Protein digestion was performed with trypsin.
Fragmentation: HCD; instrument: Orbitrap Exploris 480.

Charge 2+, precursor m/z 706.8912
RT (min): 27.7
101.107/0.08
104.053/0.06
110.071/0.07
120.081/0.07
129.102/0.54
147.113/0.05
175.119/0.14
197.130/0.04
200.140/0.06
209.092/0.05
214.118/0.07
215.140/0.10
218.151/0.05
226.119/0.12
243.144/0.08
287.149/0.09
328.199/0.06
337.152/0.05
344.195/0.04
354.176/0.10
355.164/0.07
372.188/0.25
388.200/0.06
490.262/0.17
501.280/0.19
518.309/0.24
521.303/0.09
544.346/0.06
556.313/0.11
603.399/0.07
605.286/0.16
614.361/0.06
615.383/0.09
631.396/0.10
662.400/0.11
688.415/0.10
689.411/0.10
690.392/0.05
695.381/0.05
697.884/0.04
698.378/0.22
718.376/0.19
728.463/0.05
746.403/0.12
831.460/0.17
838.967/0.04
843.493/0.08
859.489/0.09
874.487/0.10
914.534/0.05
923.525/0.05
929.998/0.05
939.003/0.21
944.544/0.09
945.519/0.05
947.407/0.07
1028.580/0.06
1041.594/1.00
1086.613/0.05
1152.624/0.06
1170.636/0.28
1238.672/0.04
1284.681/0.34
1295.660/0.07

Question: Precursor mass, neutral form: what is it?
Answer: First m/z − 1.00728, then × 2: 1411.768 Da.

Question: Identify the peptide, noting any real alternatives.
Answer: KNEPLLLDVTDR
Confidence in the match: very strong

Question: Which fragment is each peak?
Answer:
a_1	101.11
y_1	175.12
b_2-NH3	226.12
b_2	243.14
a_3	344.20
b_3-H2O	354.18
b_3-NH3	355.16
b_3	372.19
y_4	490.26
y_9^2	521.30
y_5	605.29
precursor-H2O^2	697.88
precursor-NH3^2	698.38
y_6	718.38
y_7	831.46
b_8	923.53
y_8	944.54
y_9	1041.59
y_10-H2O	1152.62
y_10	1170.64
b_11	1238.67
y_11	1284.68
Likely also present: ELGTHKPLNVNADLAAAALAK, charge 3, m/z 706.40; its peaks: y_1 147.11, y_2 218.15, y_6 544.35, y_7 615.38, y_8 728.46, y_9 843.49, y_10 914.53, y_11 1028.58